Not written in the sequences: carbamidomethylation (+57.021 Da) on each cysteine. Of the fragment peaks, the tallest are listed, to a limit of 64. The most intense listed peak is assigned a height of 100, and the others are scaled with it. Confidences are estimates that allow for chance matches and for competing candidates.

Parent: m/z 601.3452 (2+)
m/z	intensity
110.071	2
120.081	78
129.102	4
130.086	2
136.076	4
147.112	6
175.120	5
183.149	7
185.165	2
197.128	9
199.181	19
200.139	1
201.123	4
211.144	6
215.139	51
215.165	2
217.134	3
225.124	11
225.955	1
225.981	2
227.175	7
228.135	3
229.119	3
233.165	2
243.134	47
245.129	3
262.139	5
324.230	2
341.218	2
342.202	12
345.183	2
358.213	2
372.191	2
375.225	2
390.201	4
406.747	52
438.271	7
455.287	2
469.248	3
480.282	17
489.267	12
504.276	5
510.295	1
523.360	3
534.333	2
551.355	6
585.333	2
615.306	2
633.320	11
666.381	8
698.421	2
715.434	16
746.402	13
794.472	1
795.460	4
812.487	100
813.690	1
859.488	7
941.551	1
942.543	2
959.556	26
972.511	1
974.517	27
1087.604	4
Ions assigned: Imm-F = 120.081, y1-H2O = 129.102, y1-NH3 = 130.086, y1 = 147.112, internal-PL-CO = 183.149, internal-LL-CO = 199.181, internal-LN-CO = 200.139, internal-ID-CO = 201.123, internal-PL = 211.144, a2 = 215.139, internal-FP-CO = 217.134, b2-H2O = 225.124, internal-LL = 227.175, internal-LN = 228.135, internal-ID = 229.119, b2 = 243.134, internal-FP = 245.129, y2 = 262.139, internal-PLL = 324.230, internal-LLN = 341.218, internal-LFP = 358.213, b3-H2O = 372.191, y3 = 375.225, b3 = 390.201, y7 2+ = 406.747, internal-PLLN = 438.271, b4-H2O = 469.248, y8 2+ = 480.282, y4 = 489.267, internal-PLLNI = 551.355, internal-PLLNID = 666.381, y6 = 715.434, y7-H2O = 794.472, y7-NH3 = 795.460, y7 = 812.487, y8-H2O = 941.551, y8 = 959.556
Best hit: ELFPLLNIDK (confident)
Chemical formula: C57H92N12O16 | Theoretical neutral mass: 1200.6754 Da | Matched intensity: 81% | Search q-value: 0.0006 | Organism: Scophthalmus maximus | Precursor neutral mass: 1200.676 Da | Residues whose order the peaks leave open: E1-L2

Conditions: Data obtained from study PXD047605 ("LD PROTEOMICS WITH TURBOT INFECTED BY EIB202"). Taxonomy: Scophthalmus maximus. The protease used was trypsin. Which instrument and fragmentation? Q Exactive HF and HCD.